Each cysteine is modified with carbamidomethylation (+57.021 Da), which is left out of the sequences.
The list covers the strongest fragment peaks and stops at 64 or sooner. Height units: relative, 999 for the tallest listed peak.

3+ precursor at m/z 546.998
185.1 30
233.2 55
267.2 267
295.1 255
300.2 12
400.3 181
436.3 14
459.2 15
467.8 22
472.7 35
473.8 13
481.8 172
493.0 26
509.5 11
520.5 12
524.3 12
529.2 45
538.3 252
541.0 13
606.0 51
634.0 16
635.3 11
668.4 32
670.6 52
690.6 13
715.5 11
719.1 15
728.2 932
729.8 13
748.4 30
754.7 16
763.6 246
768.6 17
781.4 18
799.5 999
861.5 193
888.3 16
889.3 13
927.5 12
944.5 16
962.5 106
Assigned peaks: y12++ at 728.2, y13++ at 763.6, y11++ at 670.6, y10++ at 606.0, b2 at 185.1, y8++ at 493.0
Best candidate: LADEIIIRDLNIKI, 0.99
Chemical formula: C74H131N19O22
Monoisotopic mass: 1637.9716 Da
Matched intensity: 31%
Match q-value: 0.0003
Protein match: Uromodulin (UMOD, P07911)
Species: Homo sapiens
Stretches of unproven order: I7-I14

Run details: Source species: Homo sapiens. Sample details: method: Orbitrap Fusion Lumos, chymotrypsin digest, CID. Enzyme used for proteolysis: chymotrypsin. Fragmentation: CID. MS2 resolution: low (0.5 m/z tolerance).